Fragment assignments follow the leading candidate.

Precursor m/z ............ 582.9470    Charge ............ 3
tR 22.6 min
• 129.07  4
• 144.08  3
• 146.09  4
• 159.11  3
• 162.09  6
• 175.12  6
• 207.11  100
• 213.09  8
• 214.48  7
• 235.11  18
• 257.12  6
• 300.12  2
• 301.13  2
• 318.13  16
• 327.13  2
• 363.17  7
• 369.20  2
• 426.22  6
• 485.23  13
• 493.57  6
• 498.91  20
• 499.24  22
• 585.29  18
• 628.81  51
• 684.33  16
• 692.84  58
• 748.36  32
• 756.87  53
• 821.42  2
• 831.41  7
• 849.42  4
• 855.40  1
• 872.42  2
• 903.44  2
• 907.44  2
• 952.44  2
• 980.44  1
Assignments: 175.12 y1+, 207.11 a2+, 235.11 b2+, 257.12 int(QQ), 363.17 b3+, 369.20 y3+, 426.22 y4+, 485.23 y9++, 585.29 y11++, 628.81 y12++, 684.33 y13-NH3++, 692.84 y13++, 748.36 y14-NH3++, 756.87 y14++, 952.44 y9-NH3+
Suggested sequence: SFQQSSLGRDSQGHGR, very high, 99%
Formula: C70H111N27O26 | Error: -0.1 ppm | Share of listed intensity explained: 75% | Backbone bonds with an ion: 8 of 15 | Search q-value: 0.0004 | Residues whose order the peaks leave open: S1-F2, S6-L7, G8-Q12, H14-G15

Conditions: This sample is of Mus musculus origin. Recorded for this sample: material: nuclear extract; extract: GFP-trap immunoprecipitate. Enzyme used for proteolysis: trypsin. Acquired on Q Exactive HF-X with HCD.